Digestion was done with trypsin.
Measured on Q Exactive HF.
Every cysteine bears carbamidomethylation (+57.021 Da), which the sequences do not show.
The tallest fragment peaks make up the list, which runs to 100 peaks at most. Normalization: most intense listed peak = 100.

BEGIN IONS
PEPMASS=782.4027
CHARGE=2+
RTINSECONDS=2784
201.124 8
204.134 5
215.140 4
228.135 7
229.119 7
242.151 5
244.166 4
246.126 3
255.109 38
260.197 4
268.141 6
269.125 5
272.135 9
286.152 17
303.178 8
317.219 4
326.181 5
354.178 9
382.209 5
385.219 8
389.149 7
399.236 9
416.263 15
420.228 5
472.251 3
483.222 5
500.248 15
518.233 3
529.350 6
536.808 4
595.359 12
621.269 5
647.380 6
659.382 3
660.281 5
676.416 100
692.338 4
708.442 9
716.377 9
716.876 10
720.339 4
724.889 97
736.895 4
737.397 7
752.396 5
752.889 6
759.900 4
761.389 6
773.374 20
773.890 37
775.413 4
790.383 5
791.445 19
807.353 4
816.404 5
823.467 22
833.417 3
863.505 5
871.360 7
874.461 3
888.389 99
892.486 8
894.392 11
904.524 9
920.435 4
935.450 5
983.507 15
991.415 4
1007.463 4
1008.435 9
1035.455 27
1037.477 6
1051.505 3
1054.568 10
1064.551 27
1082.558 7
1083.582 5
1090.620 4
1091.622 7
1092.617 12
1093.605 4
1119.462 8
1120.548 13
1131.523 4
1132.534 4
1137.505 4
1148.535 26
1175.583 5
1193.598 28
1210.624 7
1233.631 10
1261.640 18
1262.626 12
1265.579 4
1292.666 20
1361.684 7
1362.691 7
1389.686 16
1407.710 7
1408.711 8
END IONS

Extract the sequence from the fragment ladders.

Taking the precursor at m/z 782.4027 with its charge of 2+, we get a neutral mass of 1562.791 Da.

y ions, from the C-terminus, starting at water plus a proton (19.018):
y2 303.178: +284.160 = tentatively Q + R, order unknown
y3 416.263: +113.085 = L/I
y4 529.350: +113.087 = L/I
y5 676.416: +147.066 = F
y6 791.445: +115.029 = D
y7 904.524: +113.079 = L/I
y8 1064.551: +160.027 = C(+57.02)
y9 1193.598: +129.047 = E
y10 1292.666: +99.068 = V
Spacing between the final y ion and MH+: 271.13 = tentatively D + R, order unknown

The b series is read from the N-terminus and starts from a proton (1.007):
b2 272.135: +271.128 = tentatively D + R, order unknown
b4 500.248: +228.113 = tentatively D + L/I, or E + V, or M + P, order unknown
b5 660.281: +160.033 = C(+57.02)
b7 888.389: +228.108 = tentatively D + L/I, or E + V, or M + P, order unknown
b8 1035.455: +147.066 = F
b9 1148.535: +113.080 = L/I
b11 1389.686: +241.151 = tentatively L/I + Q, order unknown
Mass difference, last b ion to MH+ minus H2O: 156.10 = R

b 1389.686 plus y 303.178 differs from the neutral mass plus two protons by 128.06 = Q

These singly charged ions give only part of the sequence: (271.128 Da)VECLDFLLQR. Read L as L or I.

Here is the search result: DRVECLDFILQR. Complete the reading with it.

Gap 271.128 -> DR (271.128)
Its calculated mass is 1562.788 Da, and the precursor gives 1562.791.

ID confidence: 99%
Peak labels: 303.178 (y2+), 416.263 (y3+), 529.350 (y4+), 676.416 (y5+), 791.445 (y6+), 904.524 (y7+), 1064.551 (y8+), 1193.598 (y9+), 1292.666 (y10+), 724.889 (y11++), 272.135 (b2+), 500.248 (b4+), 660.281 (b5+), 888.389 (b7+), 1035.455 (b8+), 518.233 (b8++), 1148.535 (b9+), 1261.640 (b10+), 1389.686 (b11+), 286.152 (y2-NH3+), 399.236 (y3-NH3+), 659.382 (y5-NH3+), 1175.583 (y9-H2O+), 716.377 (y11-NH3++), 255.109 (b2-NH3+), 354.178 (b3-NH3+), 483.222 (b4-NH3+), 871.360 (b7-NH3+), 1131.523 (b9-NH3+), 472.251 (a4+), 1007.463 (a8+), 1120.548 (a9+), 1233.631 (a10+), 1361.684 (a11+), 773.890 (precursor-NH3++), 201.124 (internal VE-CO), 229.119 (internal VE), 242.151 (internal LQ), 385.219 (internal RVE), 389.149 (internal VEC), 716.876 (y11-NH3++ isotope), 1132.534 (b9-NH3+ isotope), 1362.691 (a11+ isotope)